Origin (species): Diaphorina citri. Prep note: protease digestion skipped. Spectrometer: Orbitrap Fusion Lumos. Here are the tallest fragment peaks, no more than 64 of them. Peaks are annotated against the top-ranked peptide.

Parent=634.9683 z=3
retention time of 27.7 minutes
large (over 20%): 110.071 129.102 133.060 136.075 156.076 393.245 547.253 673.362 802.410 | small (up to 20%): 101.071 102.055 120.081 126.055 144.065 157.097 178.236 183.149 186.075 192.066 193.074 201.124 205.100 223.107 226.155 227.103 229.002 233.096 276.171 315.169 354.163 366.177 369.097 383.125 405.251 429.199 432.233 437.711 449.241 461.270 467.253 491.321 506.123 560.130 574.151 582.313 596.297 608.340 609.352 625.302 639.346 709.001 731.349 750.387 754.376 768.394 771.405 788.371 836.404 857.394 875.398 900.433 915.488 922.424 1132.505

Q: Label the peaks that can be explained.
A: y1 (133.06) | y4 (461.27) | y5 (608.34) | y6 (771.41) | y7 (900.43) | b2 (233.10) | b4 (432.23) | b5 (547.25) | b7 (731.35) | b7²⁺ (366.18) | b8 (788.37) | b9 (875.40) | b11 (1132.51) | b15²⁺ (836.40) | y3-H2O (315.17) | y6-NH3 (754.38) | b9-H2O (857.39) | b9-H2O²⁺ (429.20) | a2 (205.10) | imm. Q (101.07) | imm. E (102.06) | imm. F (120.08) | imm. Y (136.08)

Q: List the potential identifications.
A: TMKADPSGSQEYFKTVN
Confidence: high

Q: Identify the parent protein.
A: thioredoxin-dependent peroxiredoxin (LOC103507521, A0A1S4E9G9), residues 179 to 195.

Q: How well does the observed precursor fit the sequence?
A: The m/z should be 634.9683 in theory, so the error is +0.1 ppm.